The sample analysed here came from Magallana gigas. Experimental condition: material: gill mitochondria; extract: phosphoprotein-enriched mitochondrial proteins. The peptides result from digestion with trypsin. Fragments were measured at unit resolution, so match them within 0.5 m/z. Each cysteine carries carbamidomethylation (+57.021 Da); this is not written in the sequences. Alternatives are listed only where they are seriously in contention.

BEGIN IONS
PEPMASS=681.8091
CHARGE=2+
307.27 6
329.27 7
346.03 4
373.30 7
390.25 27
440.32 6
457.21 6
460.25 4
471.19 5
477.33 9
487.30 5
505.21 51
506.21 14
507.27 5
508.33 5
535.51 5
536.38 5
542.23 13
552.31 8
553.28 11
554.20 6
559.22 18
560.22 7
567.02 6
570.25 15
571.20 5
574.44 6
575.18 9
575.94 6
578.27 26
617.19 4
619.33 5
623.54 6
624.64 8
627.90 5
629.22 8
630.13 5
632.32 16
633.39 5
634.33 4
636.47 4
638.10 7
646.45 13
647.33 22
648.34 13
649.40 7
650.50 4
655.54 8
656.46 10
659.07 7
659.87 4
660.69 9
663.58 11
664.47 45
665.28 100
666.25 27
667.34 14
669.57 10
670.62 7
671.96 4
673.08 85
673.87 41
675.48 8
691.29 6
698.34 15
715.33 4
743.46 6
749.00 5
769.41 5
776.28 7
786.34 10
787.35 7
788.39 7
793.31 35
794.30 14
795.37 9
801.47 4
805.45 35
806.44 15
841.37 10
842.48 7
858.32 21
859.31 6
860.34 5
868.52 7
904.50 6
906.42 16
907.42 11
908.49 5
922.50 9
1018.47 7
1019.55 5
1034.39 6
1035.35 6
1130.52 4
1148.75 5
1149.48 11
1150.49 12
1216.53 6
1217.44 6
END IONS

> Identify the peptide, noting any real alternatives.
VNDQLQCPTCK
Match confidence: 0.99

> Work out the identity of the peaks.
{"y2": 307.27, "y4": 505.21, "y5": 665.28, "y6": 793.31, "y7": 906.42, "y8": 1034.39, "y9": 1149.48, "y9²⁺": 575.18, "y10²⁺": 632.32, "b3": 329.27, "b4": 457.21, "b5": 570.25, "b6": 698.34, "b7": 858.32, "b10": 1216.53, "y3-H2O": 390.25, "y4-H2O": 487.30, "y6-NH3": 776.28, "b5-H2O": 552.31, "b5-NH3": 553.28, "b7-NH3": 841.37, "a5": 542.23, "parent-H2O²⁺": 673.08, "y4+i": 506.21, "b5+i": 571.20, "y5+i": 666.25, "y6+i": 794.30, "b7+i": 859.31, "y7+i": 907.42}

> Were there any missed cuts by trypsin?
No.

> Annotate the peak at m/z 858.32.
The peak at m/z 858.32 belongs to b7, i.e. the first 7 residues (VNDQLQC), charge 1+.

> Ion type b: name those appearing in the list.
b3, b4, b5, b6, b7 and b10.

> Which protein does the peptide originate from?
E3 ubiquitin-protein ligase TRIM33 (CGI_10011327, K1QB30), residues 94 to 104; number of other genes with the same peptide: 4.